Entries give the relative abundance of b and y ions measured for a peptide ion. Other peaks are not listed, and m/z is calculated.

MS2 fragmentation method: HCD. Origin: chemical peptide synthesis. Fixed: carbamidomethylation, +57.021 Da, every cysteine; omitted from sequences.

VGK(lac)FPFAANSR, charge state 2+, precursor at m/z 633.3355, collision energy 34
157.097; 1.31 [b2+]
175.119; 4.63 [y1+]
262.151; 1.33 [y2+]
357.213; 49.05 [b3+]
376.194; 1.75 [y3+]
381.698; 6.54 [y7++]
447.231; 4.49 [y4+]
455.233; 2.29 [y8++]
504.282; 1.55 [b4+]
518.268; 7.06 [y5+]
555.291; 0.17 [y9++]
601.334; 0.23 [b5+]
665.337; 7.42 [y6+]
762.389; 100.00 [y7+]
909.458; 29.44 [y8+]
1109.574; 1.46 [y9+]
1166.595; 4.16 [y10+]

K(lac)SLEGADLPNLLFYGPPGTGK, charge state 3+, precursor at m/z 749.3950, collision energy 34
147.113; 38.11 [y1+]
181.605; 100.00 [y4++]
201.123; 39.36 [b3++]
459.256; 18.25 [y5+]
556.309; 41.80 [y6+]
613.330; 43.77 [y7+]
773.368; 16.25 [b7+]
776.394; 17.40 [y8+]
886.452; 20.52 [b8+]
923.462; 39.14 [y9+]
923.473; 39.14 [y18++]
1097.547; 43.31 [b10+]
1210.631; 17.61 [b11+]

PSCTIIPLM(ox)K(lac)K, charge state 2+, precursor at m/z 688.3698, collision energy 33
147.113; 6.38 [y1+]
185.092; 15.19 [b2+]
347.229; 15.00 [y2+]
352.704; 1.87 [y5++]
494.264; 12.24 [y3+]
607.348; 4.21 [y4+]
704.401; 100.00 [y5+]
817.485; 29.13 [y6+]
882.475; 2.70 [b8+]
930.569; 9.55 [y7+]
1031.617; 11.46 [y8+]

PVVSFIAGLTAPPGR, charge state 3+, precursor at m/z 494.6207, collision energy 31
175.119; 2.99 [y1+]
197.128; 25.66 [b2+]
213.627; 19.89 [y4++]
232.140; 1.30 [y2+]
296.197; 12.21 [b3+]
329.193; 13.44 [y3+]
426.246; 100.00 [y4+]
476.782; 4.60 [y10++]
497.283; 18.81 [y5+]
530.297; 11.85 [b5+]
598.331; 19.78 [y6+]
643.367; 9.99 [y13++]
643.381; 9.99 [b6+]
714.419; 6.57 [b7+]
768.436; 1.39 [y8+]
771.440; 10.60 [b8+]

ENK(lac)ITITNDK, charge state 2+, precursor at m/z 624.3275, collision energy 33
147.113; 13.18 [y1+]
244.093; 2.97 [b2+]
262.140; 13.28 [y2+]
376.183; 19.69 [y3+]
444.209; 32.42 [b3+]
477.230; 58.54 [y4+]
502.785; 2.24 [y8++]
557.293; 1.47 [b4+]
590.314; 24.69 [y5+]
658.341; 2.91 [b5+]
691.362; 100.00 [y6+]
804.446; 48.80 [y7+]
1004.562; 12.46 [y8+]
1101.542; 0.95 [b9+]
1118.605; 1.04 [y9+]

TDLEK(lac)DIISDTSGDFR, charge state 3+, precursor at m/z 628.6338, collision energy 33
175.119; 27.59 [y1+]
217.082; 18.63 [b2+]
322.187; 89.75 [y2+]
330.166; 14.44 [b3+]
341.661; 2.92 [y6++]
387.679; 3.34 [b6++]
459.209; 14.04 [b4+]
494.236; 22.84 [y4+]
581.268; 37.77 [y5+]
659.325; 9.50 [b5+]
682.315; 50.88 [y6+]
774.352; 50.63 [b6+]
797.342; 31.03 [y7+]
884.374; 100.00 [y8+]
887.436; 19.12 [b7+]
997.458; 22.22 [y9+]

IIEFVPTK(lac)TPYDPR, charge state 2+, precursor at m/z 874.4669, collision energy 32
175.119; 11.28 [y1+]
227.175; 20.80 [b2+]
272.172; 100.00 [y2+]
356.218; 22.45 [b3+]
503.286; 7.42 [b4+]
525.267; 0.29 [y8++]
551.313; 0.16 [b9++]
573.793; 1.68 [y9++]
602.355; 1.18 [b5+]
623.327; 1.61 [y10++]
647.315; 5.41 [y5+]
681.371; 0.80 [b11++]
748.362; 2.85 [y6+]
761.383; 0.28 [y12++]
817.925; 0.16 [y13++]
948.479; 0.47 [y7+]
1146.579; 40.38 [y9+]
1245.647; 2.92 [y10+]
1361.735; 0.33 [b11+]
1392.716; 2.50 [y11+]
1476.762; 0.18 [b12+]
1521.758; 1.47 [y12+]
1634.842; 0.11 [y13+]